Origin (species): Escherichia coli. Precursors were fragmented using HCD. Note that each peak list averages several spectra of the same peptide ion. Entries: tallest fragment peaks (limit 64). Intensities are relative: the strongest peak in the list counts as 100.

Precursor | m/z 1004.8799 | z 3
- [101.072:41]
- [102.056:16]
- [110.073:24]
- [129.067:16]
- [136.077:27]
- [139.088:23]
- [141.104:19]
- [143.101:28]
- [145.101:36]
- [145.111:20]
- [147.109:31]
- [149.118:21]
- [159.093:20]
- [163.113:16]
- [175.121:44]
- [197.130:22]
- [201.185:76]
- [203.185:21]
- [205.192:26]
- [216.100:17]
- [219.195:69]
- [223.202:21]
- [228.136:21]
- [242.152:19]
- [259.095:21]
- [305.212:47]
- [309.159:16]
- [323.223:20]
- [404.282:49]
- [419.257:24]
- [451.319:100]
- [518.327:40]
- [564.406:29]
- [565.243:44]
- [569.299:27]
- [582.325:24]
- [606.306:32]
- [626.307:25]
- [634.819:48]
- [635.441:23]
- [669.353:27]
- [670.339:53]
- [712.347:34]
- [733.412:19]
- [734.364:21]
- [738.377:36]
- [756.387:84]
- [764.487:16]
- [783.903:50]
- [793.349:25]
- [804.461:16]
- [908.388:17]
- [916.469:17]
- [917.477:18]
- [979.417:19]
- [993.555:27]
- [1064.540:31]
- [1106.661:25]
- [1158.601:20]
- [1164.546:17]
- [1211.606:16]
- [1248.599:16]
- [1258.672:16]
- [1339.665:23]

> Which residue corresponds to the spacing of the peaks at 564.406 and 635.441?
The spacing comes out at 71.035. That corresponds to alanine (A), residue mass 71.037.

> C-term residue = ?
Lysine (K).

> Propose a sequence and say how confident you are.
[iTRAQ8plex]-NYSSPPNFGAQVVAAVLNDEALK[iTRAQ8plex] [99%]

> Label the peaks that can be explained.
451.319 → y1
564.406 → y2
635.441 → y3
764.487 → y4
993.555 → y6
419.257 → b1
582.325 → b2
669.353 → b3
756.387 → b4
1064.540 → b7
1211.606 → b8
1339.665 → b10
738.377 → b4-H2O
242.152 → internal-VAA
309.159 → internal-PPN
101.072 → immonium Q
102.056 → immonium E
136.077 → immonium Y
305.212 → cleaved tag